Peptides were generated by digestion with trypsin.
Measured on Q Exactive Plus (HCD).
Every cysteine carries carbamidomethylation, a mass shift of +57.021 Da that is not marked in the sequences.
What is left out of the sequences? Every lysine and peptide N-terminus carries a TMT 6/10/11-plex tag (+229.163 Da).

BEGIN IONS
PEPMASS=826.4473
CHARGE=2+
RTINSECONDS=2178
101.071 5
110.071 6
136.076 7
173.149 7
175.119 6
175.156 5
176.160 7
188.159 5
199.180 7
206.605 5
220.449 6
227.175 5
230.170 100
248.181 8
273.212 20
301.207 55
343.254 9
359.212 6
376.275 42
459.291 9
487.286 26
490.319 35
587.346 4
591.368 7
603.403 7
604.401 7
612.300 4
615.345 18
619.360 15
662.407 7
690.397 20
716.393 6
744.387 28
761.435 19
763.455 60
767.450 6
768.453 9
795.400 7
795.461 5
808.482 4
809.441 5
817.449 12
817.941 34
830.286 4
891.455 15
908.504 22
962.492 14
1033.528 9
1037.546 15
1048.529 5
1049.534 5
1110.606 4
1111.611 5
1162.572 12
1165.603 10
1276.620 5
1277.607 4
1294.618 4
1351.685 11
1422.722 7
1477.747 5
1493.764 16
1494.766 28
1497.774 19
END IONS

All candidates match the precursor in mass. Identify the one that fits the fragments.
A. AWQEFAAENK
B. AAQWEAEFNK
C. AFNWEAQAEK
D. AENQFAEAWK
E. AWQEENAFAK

Candidate A. How many b and y ions does each candidate match? 18 for A, 6 for B, 4 for C, 4 for D and 10 for E.

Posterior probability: 0.99
Peak annotations: tag ion (230.170), b1 (301.207), y1 (376.275), y2 (490.319), b4 (744.387), b2 (487.286), y6 (908.504), a1 (273.212), y4 (690.397), y5 (761.435), b3 (615.345), b5 (891.455), y7 (1037.546), y3 (619.360), b6 (962.492), b8 (1162.572), y9 (1351.685), y8 (1165.603), a2 (459.291), b7 (1033.528), a4 (716.393), imm(Q) (101.071), b9 (1276.620), a3 (587.346)